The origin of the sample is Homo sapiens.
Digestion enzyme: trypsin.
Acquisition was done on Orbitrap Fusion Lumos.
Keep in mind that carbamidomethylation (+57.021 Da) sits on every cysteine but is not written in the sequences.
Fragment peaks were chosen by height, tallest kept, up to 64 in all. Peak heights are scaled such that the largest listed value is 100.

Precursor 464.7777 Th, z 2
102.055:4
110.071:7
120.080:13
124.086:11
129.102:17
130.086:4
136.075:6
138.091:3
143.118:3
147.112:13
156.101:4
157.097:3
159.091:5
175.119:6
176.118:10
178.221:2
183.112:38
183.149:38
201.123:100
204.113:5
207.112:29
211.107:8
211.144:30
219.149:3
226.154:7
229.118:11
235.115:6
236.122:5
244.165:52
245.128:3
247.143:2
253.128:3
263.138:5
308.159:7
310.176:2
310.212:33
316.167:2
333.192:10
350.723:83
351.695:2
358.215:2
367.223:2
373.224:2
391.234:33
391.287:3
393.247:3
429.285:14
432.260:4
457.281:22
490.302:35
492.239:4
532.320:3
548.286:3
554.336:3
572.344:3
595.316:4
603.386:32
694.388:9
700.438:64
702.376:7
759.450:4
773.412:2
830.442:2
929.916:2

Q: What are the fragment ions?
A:
102.055,a1
120.080,immonium F
129.102,y1-H2O
130.086,y1-NH3
147.112,y1
183.149,internal PL-CO
201.123,a2
211.107,b2-H2O
211.144,internal PL
219.149,internal VF-CO
226.154,y2-H2O
229.118,b2
244.165,y2
245.128,internal FP
247.143,internal VF
308.159,b3-H2O
310.212,internal VPL
350.723,y6 2+
373.224,y3-H2O
391.234,y3
457.281,internal PLVF
490.302,y4
554.336,internal PLVFP
603.386,y5
700.438,y6

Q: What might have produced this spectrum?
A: EVPLVFPK
Posterior probability: 99%

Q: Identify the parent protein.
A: Acyl-coenzyme A thioesterase 9, mitochondrial (ACOT9, Q9Y305), residues 400 to 407.